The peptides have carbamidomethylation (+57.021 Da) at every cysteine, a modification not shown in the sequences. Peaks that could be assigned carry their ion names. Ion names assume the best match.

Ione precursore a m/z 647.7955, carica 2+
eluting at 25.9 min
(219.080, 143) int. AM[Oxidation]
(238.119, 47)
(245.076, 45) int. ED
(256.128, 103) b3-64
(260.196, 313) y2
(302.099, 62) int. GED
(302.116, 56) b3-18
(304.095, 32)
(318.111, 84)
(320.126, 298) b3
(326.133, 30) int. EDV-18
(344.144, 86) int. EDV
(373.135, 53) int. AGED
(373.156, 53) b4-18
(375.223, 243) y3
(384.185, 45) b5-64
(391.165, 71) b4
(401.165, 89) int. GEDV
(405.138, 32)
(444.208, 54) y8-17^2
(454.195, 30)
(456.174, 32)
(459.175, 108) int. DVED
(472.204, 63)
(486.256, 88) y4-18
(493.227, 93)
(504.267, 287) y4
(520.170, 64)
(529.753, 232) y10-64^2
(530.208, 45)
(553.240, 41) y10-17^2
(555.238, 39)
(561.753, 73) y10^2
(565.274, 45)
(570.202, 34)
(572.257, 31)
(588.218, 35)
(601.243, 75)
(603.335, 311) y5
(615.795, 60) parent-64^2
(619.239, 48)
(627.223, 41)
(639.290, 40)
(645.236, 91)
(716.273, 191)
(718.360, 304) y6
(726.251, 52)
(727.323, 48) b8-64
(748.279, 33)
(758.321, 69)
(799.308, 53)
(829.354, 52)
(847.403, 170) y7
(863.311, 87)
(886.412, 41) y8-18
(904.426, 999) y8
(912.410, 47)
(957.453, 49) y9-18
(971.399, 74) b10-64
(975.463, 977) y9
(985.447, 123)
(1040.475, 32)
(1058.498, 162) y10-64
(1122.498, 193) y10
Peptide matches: {"TAM[Oxidation]AGEDVEDIK": 0.99}
PTMs: oxidation on M3
Calculated mass: 1293.5758 Da
Mass error: +0.5 ppm
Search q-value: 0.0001
Observed mass: 1293.576 Da
Order taken from the database: T1-A2, I11-K12

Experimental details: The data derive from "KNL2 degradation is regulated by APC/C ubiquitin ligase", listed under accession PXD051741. The sample was sourced from Arabidopsis thaliana. Enzyme: trypsin. Spectrometer: maXis.